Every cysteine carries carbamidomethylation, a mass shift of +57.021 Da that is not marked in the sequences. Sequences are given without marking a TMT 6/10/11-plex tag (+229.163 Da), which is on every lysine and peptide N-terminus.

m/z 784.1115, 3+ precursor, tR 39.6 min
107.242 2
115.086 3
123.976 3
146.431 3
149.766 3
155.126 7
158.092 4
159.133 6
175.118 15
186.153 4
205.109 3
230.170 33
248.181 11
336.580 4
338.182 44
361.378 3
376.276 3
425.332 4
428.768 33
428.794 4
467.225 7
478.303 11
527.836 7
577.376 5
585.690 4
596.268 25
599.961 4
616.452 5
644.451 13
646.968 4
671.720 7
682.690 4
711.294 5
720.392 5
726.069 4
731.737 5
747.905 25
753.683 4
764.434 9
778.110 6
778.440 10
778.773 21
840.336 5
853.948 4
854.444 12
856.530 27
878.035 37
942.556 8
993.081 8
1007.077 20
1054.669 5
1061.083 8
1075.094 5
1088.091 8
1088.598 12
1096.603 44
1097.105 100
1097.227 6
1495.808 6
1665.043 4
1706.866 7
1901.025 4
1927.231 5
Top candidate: GKPDVVVKEDEEYR
Conf.: 99%
Could also be: nothing close
Modified residues: only the fixed ones
Formula: C96[13C]12H175N22[15N]3O32
Calculated monoisotopic mass: 2349.3149 Da
Source protein: Acetyl-CoA acetyltransferase, mitochondrial (ACAT1, A0ABI7XE45)
Location: 244-257
Protein's organism: Felis catus
Stretches of unproven order: G1-K2, P3-D4
Peak annotations:
107.242 2 ?
115.086 3 ?
123.976 3 ?
146.431 3 ?
149.766 3 ?
155.126 7 ?
158.092 4 y(1)-NH3+
159.133 6 ?
175.118 15 y(1)+
186.153 4 ?
205.109 3 ?
230.170 33 cleaved tag
248.181 11 ?
336.580 4 ?
338.182 44 y(2)+
361.378 3 ?
376.276 3 ?
425.332 4 ?
428.768 33 b(4)++
428.794 4 ?
467.225 7 y(3)+
478.303 11 b(5)++
527.836 7 b(6)++
577.376 5 b(7)++
585.690 4 ?
596.268 25 y(4)+
599.961 4 ?
616.452 5 a(2)+
644.451 13 b(2)+
646.968 4 ?
671.720 7 ?
682.690 4 ?
711.294 5 y(5)+
720.392 5 ?
726.069 4 ?
731.737 5 ?
747.905 25 y(10)++
753.683 4 ?
764.434 9 ?
778.110 6 precursor-H2O+++
778.440 10 precursor-NH3+++
778.773 21 precursor-NH3+++ 13C
840.336 5 y(6)+
853.948 4 y(12)++
854.444 12 ?
856.530 27 b(4)+
878.035 37 b(10)++
942.556 8 b(11)++
993.081 8 ?
1007.077 20 b(12)++
1054.669 5 b(6)+
1061.083 8 ?
1075.094 5 ?
1088.091 8 ?
1088.598 12 ?
1096.603 44 ?
1097.105 100 ?
1097.227 6 ?
1495.808 6 ?
1665.043 4 ?
1706.866 7 y(12)+
1901.025 4 ?
1927.231 5 ?

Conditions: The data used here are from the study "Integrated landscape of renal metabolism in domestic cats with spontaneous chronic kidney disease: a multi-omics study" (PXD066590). Taxonomy: Felis catus. Recorded for this sample: material: kidney cortex. Enzyme: trypsin. Acquisition instrument: Orbitrap Fusion Lumos.